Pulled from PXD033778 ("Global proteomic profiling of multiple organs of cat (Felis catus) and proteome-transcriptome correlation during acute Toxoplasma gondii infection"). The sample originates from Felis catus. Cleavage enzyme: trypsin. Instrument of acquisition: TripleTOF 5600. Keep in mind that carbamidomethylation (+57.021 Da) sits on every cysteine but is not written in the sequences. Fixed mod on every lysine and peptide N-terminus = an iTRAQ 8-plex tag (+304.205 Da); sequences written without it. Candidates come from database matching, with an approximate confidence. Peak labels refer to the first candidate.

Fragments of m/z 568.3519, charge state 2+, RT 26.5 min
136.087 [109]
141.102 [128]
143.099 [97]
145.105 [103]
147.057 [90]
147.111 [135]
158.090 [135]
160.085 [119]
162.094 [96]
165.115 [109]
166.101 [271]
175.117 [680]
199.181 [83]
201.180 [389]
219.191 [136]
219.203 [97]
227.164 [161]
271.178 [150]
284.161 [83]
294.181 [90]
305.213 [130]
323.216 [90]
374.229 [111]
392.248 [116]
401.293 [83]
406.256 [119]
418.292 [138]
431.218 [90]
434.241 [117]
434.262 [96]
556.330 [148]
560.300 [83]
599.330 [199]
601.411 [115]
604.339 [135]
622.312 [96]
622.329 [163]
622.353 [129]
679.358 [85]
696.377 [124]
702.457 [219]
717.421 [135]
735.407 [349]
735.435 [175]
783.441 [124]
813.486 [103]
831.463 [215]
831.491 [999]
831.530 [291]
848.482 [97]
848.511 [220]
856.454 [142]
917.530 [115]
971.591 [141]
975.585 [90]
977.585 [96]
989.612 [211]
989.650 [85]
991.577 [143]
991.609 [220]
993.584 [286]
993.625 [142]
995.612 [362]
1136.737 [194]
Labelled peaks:
m/z 175.117: y1 +R
m/z 401.293: y3 +LL
m/z 601.411: y5 +SL
m/z 702.457: y6 +T
m/z 434.262: b1 +E
m/z 622.329: b3 +TS
m/z 735.407: b4 +L
m/z 848.511: b5 +L
m/z 158.090: y1-NH3
m/z 271.178: y2-NH3
m/z 604.339: b3-H2O
m/z 717.421: b4-H2O
m/z 406.256: a1
m/z 305.213: whole tag
ID: ETSLLLR (0.98)
Elemental formula: C43[13C]7H90N13[15N]O15; Calculated monoisotopic mass: 1134.6915 Da; Matched intensity: 25%; Bond coverage: 6 of 6